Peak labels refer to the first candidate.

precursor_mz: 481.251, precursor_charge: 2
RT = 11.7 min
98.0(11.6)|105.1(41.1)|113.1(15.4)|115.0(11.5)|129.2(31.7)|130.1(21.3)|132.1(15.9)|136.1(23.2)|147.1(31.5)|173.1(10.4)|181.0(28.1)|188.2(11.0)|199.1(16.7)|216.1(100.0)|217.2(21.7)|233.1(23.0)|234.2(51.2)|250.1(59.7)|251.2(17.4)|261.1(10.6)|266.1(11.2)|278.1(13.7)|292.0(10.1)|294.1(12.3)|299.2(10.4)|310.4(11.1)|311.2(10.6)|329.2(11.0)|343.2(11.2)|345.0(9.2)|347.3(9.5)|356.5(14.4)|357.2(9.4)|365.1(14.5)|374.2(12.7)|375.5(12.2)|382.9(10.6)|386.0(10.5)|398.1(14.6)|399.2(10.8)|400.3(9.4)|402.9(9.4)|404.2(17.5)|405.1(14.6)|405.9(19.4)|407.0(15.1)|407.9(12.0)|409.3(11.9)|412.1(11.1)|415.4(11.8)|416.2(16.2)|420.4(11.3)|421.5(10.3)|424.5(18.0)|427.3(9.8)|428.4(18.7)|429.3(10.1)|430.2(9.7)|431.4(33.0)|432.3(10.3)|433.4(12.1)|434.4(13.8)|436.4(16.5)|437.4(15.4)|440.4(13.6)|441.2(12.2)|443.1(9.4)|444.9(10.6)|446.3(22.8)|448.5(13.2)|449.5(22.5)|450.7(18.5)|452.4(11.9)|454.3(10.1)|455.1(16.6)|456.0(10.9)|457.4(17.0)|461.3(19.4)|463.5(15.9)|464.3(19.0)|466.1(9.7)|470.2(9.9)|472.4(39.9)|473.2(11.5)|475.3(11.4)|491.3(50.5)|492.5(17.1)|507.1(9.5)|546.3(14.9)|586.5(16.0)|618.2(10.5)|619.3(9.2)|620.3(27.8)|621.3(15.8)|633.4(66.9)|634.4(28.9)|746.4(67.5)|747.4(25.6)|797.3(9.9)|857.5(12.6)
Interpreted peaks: 147.1 -> y1 +K | 374.2 -> y3 +NI | 431.4 -> y4 +G | 546.3 -> y5 +D | 633.4 -> y6 +S | 746.4 -> y7 +I | 216.1 -> b2 +SQ | 329.2 -> b3 +I | 416.2 -> b4 +S | 129.2 -> y1-H2O | 857.5 -> y8-NH3 | 199.1 -> b2-NH3 | 188.2 -> a2 | 472.4 -> parent-H2O(2+) | 432.3 -> y4+i | 634.4 -> y6+i | 747.4 -> y7+i
Suggested sequence: SQISDGNIK
P(correct): 99%
Modified residues: none
Formula: C39H68N12O16
Calculated mass: 960.4876 Da
Explained intensity: 29%
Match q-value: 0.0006
Species: Methanothrix soehngenii
Precursor neutral mass: 960.487 Da

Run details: Peptides were generated by digestion with trypsin. MS instrument: LTQ Orbitrap Elite | fragmentation: HCD. Fragment tolerance: 0.5 m/z.